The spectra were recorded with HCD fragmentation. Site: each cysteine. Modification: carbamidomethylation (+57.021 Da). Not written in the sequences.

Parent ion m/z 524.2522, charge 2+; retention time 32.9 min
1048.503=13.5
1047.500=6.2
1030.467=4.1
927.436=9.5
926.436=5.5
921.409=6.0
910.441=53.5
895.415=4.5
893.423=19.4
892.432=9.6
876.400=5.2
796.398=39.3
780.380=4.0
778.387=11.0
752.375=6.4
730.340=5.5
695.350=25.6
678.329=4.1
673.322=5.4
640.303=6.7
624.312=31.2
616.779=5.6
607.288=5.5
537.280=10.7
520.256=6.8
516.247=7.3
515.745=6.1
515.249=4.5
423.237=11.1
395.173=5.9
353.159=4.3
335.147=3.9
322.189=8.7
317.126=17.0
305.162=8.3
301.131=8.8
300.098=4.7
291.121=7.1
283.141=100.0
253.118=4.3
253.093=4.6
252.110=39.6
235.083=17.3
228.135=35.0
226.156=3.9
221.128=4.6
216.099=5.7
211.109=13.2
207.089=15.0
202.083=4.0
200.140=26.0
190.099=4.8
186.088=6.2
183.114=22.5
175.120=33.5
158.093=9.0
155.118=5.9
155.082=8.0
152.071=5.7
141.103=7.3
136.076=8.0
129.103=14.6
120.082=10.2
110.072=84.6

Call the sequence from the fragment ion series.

The precursor ion (m/z 524.2522, charge 2+) has a neutral mass of 1046.490 Da.

From the C-terminus, the y series, with water plus one proton (19.018) as its origin:
y1 175.120: +156.102 = R
y2 322.189: +147.069 = F
y3 423.237: +101.048 = T
y4 537.280: +114.043 = N
y5 624.312: +87.032 = S
y6 695.350: +71.038 = A
y7 796.398: +101.048 = T
y8 910.441: +114.043 = N
From the end of the y ladder to the whole peptide (MH+): 137.06 = H

From the N-terminus, the b series, with one proton (1.007) as its origin:
b2 252.110: +251.103 = a gap, perhaps H + N
b3 353.159: +101.049 = T

HNTASNTFR matches; calculated mass 1046.489 Da.

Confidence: almost certain, 99%
Fragment assignments: immonium H = 110.072; y8 = 910.441; b2 = 252.110; y7 = 796.398; y1 = 175.120; y5 = 624.312; y6 = 695.350; y8-NH3 = 893.423; b2-NH3 = 235.083; y3 = 423.237; y7-H2O = 778.387; y4 = 537.280; immonium F = 120.082; y8-H2O = 892.432; y1-NH3 = 158.093; y2 = 322.189; y2-NH3 = 305.162; parent-NH3++ M+1 = 516.247; y4-NH3 = 520.256; parent = 1047.500; parent-NH3++ = 515.745; internal-NT = 216.099; y5-NH3 = 607.288; parent-H2O++ = 515.249; b3 = 353.159; y6-NH3 = 678.329; internal-SN = 202.083; b3-H2O = 335.147